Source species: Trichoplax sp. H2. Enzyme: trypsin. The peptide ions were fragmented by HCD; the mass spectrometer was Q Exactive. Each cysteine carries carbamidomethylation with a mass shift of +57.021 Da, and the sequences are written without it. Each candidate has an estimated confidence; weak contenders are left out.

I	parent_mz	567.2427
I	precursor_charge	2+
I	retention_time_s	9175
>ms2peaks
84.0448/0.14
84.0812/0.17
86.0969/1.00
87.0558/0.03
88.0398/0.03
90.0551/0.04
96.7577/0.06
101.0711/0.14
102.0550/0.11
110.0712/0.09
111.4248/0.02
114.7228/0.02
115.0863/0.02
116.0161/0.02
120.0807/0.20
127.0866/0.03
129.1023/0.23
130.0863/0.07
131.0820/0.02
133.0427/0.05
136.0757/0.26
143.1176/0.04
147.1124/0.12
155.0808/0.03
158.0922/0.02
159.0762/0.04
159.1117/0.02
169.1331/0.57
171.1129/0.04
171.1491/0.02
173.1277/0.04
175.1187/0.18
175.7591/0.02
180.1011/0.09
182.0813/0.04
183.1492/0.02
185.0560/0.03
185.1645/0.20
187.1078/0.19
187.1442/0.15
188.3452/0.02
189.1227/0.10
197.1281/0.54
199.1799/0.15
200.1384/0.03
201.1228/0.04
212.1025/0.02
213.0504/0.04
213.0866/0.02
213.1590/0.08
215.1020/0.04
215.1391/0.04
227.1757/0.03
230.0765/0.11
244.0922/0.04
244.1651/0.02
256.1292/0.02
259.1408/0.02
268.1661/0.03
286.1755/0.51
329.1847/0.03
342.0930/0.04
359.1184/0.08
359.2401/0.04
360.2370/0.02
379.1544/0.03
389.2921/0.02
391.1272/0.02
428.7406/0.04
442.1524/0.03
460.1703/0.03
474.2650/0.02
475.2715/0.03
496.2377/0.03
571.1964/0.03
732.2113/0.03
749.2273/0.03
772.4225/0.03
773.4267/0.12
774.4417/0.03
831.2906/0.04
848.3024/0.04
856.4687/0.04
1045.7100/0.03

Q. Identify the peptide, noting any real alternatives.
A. DNETECVPVA
Assignment confidence: 99%

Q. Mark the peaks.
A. 84.0448: imm. E-H2O; 87.0558: imm. N; 88.0398: a1; 90.0551: y1; 102.0550: imm. E; 133.0427: imm. C(cam); 171.1129: y2-H2O; 189.1227: y2; 213.0504: b2-NH3; 230.0765: b2; 268.1661: y3-H2O; 286.1755: y3; 342.0930: b3-NH3; 359.1184: b3; 442.1524: b4-H2O; 460.1703: b4; 571.1964: b5-H2O; 732.2113: b6-NH3; 749.2273: b6; 831.2906: b7-NH3; 848.3024: b7

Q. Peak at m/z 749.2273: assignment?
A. Ion b6 is the peak at m/z 749.2273: the first 6 residues (DNETEC), charge 1+.